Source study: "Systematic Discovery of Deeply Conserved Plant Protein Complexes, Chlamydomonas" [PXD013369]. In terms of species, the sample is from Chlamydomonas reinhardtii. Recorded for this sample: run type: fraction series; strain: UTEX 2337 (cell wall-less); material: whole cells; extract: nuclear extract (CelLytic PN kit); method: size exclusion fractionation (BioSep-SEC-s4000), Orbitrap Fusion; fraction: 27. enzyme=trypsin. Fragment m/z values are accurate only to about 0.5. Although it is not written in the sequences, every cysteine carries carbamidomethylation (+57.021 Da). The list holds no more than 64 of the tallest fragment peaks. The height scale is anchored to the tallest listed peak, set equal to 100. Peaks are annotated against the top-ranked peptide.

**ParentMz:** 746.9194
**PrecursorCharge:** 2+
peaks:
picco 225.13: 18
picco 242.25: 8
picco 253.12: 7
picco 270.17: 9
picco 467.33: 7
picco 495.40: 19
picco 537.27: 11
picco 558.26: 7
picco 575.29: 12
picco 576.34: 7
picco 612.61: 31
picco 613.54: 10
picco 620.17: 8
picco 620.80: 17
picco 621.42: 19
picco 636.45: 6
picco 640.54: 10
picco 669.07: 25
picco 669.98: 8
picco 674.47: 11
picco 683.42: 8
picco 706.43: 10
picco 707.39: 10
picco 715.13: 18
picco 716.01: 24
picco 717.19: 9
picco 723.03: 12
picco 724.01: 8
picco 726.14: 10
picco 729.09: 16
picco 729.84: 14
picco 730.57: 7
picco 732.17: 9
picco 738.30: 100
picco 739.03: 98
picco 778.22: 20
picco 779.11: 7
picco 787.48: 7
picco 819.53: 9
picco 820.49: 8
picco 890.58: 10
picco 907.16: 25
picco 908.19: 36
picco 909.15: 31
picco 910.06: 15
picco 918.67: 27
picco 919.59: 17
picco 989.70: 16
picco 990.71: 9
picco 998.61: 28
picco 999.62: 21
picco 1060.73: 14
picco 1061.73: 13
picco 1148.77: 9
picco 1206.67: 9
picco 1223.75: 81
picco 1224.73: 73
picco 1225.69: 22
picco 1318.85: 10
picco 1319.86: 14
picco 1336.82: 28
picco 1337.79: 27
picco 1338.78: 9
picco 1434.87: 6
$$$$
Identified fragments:
738.30	precursor-H2O²⁺
1223.75	y14
1224.73	y14 13C
612.61	y14²⁺
998.61	y11
1336.82	y15
918.67	b9
1337.79	y15 13C
669.07	y15²⁺
999.62	y11 13C
495.40	b5
919.59	b9 13C
989.70	b10
1060.73	b11
575.29	y7
674.47	y8
1318.85	b15
706.43	b7
270.17	b2
1206.67	y14-NH3
819.53	b8
990.71	b10 13C
242.25	a2
467.33	a5
787.48	y9
558.26	y7-NH3
253.12	b2-NH3
Possible peptides:
1. RIPGAPNLVAASGGGR (99%)
Modified residues: none
Cleavages seen: 9 of 15
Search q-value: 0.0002
Taxon: Chlamydomonas reinhardtii
Stretches of unproven order: P3-A5, P6-N7, S12-G15